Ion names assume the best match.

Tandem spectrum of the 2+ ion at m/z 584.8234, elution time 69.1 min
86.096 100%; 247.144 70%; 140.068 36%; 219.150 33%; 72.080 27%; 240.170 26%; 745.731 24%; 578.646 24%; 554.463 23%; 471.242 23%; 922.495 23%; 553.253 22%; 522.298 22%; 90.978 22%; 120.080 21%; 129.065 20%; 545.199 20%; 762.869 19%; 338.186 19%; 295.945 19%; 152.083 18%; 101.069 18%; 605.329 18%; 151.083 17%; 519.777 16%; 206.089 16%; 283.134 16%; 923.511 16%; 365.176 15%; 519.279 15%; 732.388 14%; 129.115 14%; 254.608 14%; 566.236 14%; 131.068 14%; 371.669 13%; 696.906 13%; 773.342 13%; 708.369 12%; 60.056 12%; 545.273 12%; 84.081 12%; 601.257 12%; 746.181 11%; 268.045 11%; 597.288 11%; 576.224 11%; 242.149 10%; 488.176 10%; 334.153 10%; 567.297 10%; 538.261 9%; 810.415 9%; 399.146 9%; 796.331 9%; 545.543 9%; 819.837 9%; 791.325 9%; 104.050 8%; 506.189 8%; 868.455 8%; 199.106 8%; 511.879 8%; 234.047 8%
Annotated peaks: 338.19 = y2 +YR, 522.30 = y4 +AL, 708.37 = y6 +DA, 922.50 = y8 +IT, 247.14 = b2 +FV, 219.15 = a2, 72.08 = V immonium, 86.10 = L/I immonium, 120.08 = F immonium
Peptide matches:
#1 FVITDAALYR, probability 90%
PTMs: none
Molecular formula: C55H85N13O15
Monoisotopic mass: 1167.6288 Da
Cleavages seen: 4 of 9
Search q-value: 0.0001
Source protein: PH domain-containing protein (HFX_1272, I3R425)
Neutral mass: 1167.632 Da

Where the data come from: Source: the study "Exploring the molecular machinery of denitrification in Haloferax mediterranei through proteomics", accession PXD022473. The sample derives from Haloferax mediterranei ATCC 33500. Sample details: strain: R-4 (ATCC 33500); material: membrane fraction (detergent micelles); genotype: wild type; treatment: anaerobic with 50 mM nitrate (denitrifying); time: 6 days anaerobic incubation; medium: 20% salt water with 0.5% yeast extract; extract: Triton X-100 solubilised membrane proteins; method: reversed-phase peptide LC, positive ESI QTOF, Auto MS/MS. Proteolytic enzyme: trypsin. Precursors were fragmented using CID.